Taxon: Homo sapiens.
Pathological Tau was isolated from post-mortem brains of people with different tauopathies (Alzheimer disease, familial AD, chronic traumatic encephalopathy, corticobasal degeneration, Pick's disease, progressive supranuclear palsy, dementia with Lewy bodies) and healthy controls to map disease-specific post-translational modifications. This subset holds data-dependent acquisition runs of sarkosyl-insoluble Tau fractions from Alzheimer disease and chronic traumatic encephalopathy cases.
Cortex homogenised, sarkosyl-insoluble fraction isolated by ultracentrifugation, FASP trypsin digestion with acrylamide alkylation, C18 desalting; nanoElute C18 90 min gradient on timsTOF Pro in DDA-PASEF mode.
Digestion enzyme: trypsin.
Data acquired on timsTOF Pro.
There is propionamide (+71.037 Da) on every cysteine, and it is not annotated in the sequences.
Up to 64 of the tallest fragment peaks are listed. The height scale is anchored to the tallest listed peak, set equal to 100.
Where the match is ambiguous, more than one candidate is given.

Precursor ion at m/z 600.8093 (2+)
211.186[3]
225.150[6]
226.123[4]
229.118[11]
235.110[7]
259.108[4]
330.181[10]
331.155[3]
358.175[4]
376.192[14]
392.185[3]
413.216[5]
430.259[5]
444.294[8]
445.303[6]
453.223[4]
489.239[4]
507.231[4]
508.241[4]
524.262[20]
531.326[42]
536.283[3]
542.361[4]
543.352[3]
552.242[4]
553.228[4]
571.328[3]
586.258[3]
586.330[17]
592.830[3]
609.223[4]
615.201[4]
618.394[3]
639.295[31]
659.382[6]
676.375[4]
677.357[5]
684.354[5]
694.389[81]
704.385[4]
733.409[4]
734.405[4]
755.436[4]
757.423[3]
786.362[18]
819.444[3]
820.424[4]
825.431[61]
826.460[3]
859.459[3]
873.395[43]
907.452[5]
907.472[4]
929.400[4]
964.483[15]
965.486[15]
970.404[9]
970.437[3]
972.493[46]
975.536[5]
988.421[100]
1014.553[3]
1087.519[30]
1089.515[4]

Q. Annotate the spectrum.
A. y6 (694.389); y7 (825.431); y8 (972.493); y5 (531.326); y9 (1087.519); b3 (376.192); b2 (229.118); y4 (444.294); y6-NH3 (677.357); y7(2+) (413.216); b4 (507.231); y6-H2O (676.375); b3-H2O (358.175)

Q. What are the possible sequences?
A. IDFMYSGVLR (0.99)

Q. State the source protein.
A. Zinc finger and BTB domain-containing protein 20 (ZBTB20, Q9HC78), residues 155 to 164.

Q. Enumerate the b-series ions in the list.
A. b2, b3 and b4.

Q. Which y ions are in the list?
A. y4, y5, y6, y7, y8 and y9.